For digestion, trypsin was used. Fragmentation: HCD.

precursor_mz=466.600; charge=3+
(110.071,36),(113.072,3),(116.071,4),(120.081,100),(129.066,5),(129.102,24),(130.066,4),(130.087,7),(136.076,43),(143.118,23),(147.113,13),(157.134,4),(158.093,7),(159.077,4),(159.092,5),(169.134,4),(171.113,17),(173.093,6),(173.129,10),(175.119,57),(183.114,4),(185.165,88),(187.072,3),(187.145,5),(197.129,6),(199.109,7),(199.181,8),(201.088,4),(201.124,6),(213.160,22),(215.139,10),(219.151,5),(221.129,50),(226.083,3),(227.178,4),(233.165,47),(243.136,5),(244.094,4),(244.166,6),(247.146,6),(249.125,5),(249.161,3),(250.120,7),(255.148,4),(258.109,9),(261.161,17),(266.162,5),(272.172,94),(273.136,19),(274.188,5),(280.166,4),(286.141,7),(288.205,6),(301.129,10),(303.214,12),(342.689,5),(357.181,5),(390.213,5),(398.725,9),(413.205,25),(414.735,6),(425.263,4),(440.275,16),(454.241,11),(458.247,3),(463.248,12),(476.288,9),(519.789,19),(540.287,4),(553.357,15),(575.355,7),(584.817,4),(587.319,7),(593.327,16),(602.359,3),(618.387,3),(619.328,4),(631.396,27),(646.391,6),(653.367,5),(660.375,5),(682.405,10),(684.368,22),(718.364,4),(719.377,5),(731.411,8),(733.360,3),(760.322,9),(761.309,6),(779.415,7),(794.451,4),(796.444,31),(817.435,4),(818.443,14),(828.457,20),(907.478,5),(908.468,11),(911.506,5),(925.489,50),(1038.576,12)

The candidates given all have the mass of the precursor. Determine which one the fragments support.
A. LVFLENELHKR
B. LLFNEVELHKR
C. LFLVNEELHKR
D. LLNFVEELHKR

It's A: LVFLENELHKR.

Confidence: firm, 99%
Annotation: 110.07 is imm(H); 120.08 is imm(F); 158.09 is y1-NH3; 175.12 is y1; 185.17 is a2; 213.16 is b2; 215.14 is LE-CO internal; 219.15 is VF-CO internal; 226.08 is EN-H2O internal; 233.17 is FL-CO internal; 243.14 is LE internal; 244.09 is EN internal; 247.15 is VF internal; 261.16 is FL internal; 266.16 is HK internal; 303.21 is y2; 357.18 is LEN internal; 390.21 is y6-NH3++; 398.73 is y6++; 440.28 is y3; 454.24 is y7-H2O++; 463.25 is y7++; 519.79 is y8++; 553.36 is y4; 584.82 is y9-NH3++; 593.33 is y9++; 602.36 is b5; 682.41 is y5; 779.42 is y6-NH3; 796.44 is y6; 907.48 is y7-H2O; 908.47 is y7-NH3; 925.49 is y7; 1038.58 is y8